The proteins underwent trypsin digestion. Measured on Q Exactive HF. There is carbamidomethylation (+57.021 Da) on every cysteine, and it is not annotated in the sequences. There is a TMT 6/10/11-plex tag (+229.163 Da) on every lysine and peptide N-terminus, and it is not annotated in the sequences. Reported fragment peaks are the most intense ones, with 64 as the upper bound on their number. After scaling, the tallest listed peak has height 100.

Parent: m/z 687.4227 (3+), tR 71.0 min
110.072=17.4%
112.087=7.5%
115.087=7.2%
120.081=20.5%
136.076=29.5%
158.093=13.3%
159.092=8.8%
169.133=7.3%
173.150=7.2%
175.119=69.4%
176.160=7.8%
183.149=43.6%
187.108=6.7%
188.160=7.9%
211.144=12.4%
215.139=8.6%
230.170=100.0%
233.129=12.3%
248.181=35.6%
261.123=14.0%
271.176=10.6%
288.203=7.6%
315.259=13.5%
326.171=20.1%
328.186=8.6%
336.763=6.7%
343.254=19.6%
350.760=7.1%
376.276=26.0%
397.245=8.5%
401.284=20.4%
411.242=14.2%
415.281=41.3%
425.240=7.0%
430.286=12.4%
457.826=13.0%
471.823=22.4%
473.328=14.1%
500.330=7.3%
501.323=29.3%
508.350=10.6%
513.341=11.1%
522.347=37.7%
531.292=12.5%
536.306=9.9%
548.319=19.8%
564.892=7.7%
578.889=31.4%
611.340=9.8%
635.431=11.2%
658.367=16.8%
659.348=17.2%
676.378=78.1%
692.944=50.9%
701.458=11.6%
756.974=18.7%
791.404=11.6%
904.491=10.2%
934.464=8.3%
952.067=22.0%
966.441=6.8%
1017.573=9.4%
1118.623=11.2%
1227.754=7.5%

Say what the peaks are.
immonium R-NH3	112.087
immonium Y	136.076
y1-NH3	158.093
y1	175.119
internal LT	215.139
whole tag	230.170
internal PY-CO	233.129
internal PY	261.123
y2-NH3	271.176
y2	288.203
a1	315.259
b1	343.254
b2++	350.760
y10+++	411.242
b3++	415.281
b4++	471.823
b5-H2O++	513.341
b5++	522.347
y4-NH3	531.292
y4	548.319
b6++	578.889
b7++	635.431
y5-NH3	659.348
y5	676.378
b8++	692.944
b9++	756.974
y6	791.404
y7	904.491
y8	1017.573
y9	1118.623

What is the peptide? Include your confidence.
LKELTLLDQPYIR
Confidence: confident